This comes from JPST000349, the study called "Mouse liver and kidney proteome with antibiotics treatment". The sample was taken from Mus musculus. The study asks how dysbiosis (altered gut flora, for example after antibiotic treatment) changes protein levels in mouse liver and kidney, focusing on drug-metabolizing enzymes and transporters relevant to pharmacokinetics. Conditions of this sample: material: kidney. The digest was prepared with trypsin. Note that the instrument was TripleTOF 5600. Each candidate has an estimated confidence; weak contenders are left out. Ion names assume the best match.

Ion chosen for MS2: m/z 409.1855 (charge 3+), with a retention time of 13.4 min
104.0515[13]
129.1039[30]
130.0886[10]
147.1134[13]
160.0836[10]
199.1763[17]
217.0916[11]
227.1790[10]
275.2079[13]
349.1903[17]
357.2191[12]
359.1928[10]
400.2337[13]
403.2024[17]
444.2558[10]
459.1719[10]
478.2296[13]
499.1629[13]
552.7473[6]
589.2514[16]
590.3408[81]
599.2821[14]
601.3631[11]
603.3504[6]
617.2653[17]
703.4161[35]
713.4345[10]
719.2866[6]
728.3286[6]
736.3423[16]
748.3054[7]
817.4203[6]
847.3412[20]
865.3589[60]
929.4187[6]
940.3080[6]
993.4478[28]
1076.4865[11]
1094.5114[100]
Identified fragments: 147.1134 is y1, 349.1903 is y3, 478.2296 is y4, 865.3589 is y7, 993.4478 is y8, 1094.5114 is y9, 748.3054 is b6, 130.0886 is y1-NH3, 719.2866 is y6-NH3, 847.3412 is y7-H2O, 1076.4865 is y9-H2O, 359.1928 is int TKE, 459.1719 is int EEEA, 104.0515 is imm M
Possible peptides:
  MTKEEEEAMK: 0.99
Elemental formula: C49H84N12O20S2 | Monoisotopic mass: 1224.5366 Da | Explained intensity: 45% | Bonds covered: 6 of 9 | Measured neutral mass: 1224.535 Da